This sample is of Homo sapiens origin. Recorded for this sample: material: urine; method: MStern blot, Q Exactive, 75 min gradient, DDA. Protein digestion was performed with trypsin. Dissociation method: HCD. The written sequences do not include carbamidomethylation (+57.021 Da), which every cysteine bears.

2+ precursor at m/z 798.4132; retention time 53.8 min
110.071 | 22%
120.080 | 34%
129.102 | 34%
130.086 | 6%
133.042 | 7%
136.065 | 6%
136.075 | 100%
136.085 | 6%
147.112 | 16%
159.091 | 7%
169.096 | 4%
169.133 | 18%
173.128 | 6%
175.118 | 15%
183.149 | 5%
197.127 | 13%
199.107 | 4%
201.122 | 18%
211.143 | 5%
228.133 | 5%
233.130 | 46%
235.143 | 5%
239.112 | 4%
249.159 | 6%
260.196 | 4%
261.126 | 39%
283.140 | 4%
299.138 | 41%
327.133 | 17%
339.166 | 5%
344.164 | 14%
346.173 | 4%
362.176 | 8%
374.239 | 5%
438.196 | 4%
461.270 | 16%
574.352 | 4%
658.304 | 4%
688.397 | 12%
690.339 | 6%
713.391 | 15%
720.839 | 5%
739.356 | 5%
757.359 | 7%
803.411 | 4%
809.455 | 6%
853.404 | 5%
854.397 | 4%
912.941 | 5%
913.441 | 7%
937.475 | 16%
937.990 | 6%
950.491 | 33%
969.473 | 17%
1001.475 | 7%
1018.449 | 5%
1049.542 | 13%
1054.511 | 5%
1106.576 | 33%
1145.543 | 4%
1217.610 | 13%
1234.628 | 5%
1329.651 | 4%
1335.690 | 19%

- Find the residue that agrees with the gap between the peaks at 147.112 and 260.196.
  Between the peaks lies a gap of 113.084, matching leucine or isoleucine (L/I), for which the residue mass is 113.084.

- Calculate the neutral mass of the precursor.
  M = (m/z − 1.00728) × 2 = 1594.812 Da.

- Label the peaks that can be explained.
  147.112 y1, 260.196 y2, 374.239 y3, 461.270 y4, 574.352 y5, 688.397 y6, 950.491 y8, 1106.576 y10, 1234.628 y11, 1335.690 y12, 261.126 b2, 362.176 b3, 129.102 y1-H2O, 130.086 y1-NH3, 1217.610 y11-NH3, 197.127 b2-CH4SO, 344.164 b3-H2O, 233.130 a2, 120.080 immonium F

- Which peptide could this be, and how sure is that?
  M[Oxidation]LTQGVFDNLSNLK (prob. 90%)

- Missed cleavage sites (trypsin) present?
  No, none.

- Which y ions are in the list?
  y1, y2, y3, y4, y5, y6, y8, y10, y11 and y12.

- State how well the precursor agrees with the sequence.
  With a calculated m/z of 798.4085, the error comes to +5.9 ppm.